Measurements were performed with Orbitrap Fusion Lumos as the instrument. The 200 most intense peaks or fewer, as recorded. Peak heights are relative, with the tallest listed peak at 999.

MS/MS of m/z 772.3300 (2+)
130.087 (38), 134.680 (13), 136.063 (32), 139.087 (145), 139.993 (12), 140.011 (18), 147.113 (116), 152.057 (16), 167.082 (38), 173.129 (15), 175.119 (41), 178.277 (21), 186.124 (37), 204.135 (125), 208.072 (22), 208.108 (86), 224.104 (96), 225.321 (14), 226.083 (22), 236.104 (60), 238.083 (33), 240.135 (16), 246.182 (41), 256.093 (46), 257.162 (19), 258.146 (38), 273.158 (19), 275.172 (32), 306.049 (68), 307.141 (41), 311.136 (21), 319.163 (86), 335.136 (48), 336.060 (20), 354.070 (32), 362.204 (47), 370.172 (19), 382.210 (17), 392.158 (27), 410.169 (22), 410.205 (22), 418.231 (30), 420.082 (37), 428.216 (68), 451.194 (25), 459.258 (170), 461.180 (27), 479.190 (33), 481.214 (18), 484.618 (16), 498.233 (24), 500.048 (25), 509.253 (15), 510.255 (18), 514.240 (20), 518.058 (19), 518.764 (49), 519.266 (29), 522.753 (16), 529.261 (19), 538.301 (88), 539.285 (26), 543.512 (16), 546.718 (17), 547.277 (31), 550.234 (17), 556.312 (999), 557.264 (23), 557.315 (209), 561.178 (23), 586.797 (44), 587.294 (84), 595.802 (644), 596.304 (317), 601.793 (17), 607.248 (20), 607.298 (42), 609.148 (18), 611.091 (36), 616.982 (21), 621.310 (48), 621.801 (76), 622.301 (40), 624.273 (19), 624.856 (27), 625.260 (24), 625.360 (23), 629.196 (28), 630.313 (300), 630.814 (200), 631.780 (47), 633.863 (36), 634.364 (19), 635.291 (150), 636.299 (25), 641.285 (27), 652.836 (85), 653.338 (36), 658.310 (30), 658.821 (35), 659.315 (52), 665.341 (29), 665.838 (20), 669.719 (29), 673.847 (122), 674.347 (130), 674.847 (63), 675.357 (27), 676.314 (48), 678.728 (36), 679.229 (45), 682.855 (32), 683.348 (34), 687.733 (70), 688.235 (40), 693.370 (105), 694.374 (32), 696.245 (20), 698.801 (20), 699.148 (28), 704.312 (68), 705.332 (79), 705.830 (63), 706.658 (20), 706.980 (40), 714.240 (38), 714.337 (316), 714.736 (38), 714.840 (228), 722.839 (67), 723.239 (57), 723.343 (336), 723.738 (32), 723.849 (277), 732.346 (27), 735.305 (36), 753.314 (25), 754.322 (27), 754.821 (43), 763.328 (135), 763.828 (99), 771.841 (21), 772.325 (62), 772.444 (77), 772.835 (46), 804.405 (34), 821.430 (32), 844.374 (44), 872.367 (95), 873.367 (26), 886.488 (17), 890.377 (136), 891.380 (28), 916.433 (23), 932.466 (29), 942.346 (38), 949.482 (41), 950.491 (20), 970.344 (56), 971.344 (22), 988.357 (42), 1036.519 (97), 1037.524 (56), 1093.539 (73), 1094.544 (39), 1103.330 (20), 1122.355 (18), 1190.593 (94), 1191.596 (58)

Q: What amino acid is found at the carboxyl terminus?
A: It is lysine (K).

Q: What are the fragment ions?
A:
y1	147.11
y2	275.17
y3	362.20
y4	459.26
y5	556.31
y6	693.37
y7	821.43
y8	949.48
y9	1036.52
y9^2	518.76
y10	1093.54
y10^2	547.28
y11	1190.59
y11^2	595.80
b3	354.07
b7	723.24
b9	988.36
y1-NH3	130.09
y2-H2O	257.16
y2-NH3	258.15
y5-H2O	538.30
y5-NH3	539.29
y7-NH3	804.41
y8-NH3	932.47
y9-NH3^2	510.26
y11-H2O^2	586.80
y12-H3PO4^2	630.31
y13-H3PO4^2	658.82
y13-H2O^2	698.80
b3-H3PO4	256.09
b3-H2O	336.06
b5-H3PO4	410.17
b7-H3PO4	625.26
b8-H3PO4	753.31
b9-H3PO4	890.38
b9-H2O	970.34
precursor-H3PO4^2	723.34
precursor-H2O^2	763.33
precursor^2	772.33
PGSQ internal	370.17
PPSQ internal	410.21
SQQH internal	481.21
PGSQQ internal	498.23
PGSQQH internal	635.29
y9^2 13C	519.27
y5 13C	557.32
y11^2 13C	596.30
y12-H3PO4^2 13C	630.81
PGSQQH internal 13C	636.30
y13-H3PO4^2 13C	659.32
y6 13C	694.37
precursor-H3PO4^2 13C	723.85
precursor-H2O^2 13C	763.83
precursor^2 13C	772.84
b9-H3PO4 13C	891.38
y8 13C	950.49
b9-H2O 13C	971.34
y9 13C	1037.52
y10 13C	1094.54
y11 13C	1191.60

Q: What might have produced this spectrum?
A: EGS[Phospho]PGSQQHPPSQK, probability 99%

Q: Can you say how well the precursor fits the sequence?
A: The calculated m/z comes out at 772.3305, for an error of -0.6 ppm.

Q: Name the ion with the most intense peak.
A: The annotation at m/z 556.312 is y5, which stands for the last 5 residues (PPSQK), charge 1+.